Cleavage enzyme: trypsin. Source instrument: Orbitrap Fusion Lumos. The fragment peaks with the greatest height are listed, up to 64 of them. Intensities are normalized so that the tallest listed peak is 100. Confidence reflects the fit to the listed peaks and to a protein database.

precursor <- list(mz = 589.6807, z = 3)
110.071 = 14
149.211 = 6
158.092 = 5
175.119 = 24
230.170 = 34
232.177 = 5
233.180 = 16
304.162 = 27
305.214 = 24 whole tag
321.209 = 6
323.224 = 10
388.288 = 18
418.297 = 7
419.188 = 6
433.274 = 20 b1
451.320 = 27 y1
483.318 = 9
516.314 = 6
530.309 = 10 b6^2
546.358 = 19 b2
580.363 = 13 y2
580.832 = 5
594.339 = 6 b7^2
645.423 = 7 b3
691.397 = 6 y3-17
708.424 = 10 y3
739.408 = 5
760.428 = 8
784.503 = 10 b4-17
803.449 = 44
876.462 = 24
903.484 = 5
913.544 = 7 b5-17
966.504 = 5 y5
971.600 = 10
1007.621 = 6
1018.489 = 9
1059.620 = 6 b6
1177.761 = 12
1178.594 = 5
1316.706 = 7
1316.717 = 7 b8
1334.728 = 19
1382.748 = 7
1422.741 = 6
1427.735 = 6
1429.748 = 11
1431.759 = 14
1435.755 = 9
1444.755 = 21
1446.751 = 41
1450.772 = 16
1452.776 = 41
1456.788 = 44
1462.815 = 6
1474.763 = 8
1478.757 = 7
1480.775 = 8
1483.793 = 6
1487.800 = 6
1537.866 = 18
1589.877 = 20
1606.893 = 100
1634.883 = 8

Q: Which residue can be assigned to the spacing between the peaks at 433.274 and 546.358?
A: Taking the difference yields 113.084, in agreement with leucine or isoleucine (L/I), residue mass 113.084.

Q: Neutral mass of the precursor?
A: It is 1766.020 Da, since (m/z − 1.00728) × 3 gives that value.

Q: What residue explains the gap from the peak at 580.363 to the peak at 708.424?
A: Observed 128.061, residue mass 128.059, matched to glutamine (Q).

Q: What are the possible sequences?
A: [TMTpro]-QLVREEQEK[TMTpro]
Conf.: confident

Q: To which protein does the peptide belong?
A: Serine/threonine-protein kinase WNK1 (Wnk1, P83741), residues 573 to 581.

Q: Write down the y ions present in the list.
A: y1, y2, y3 and y5.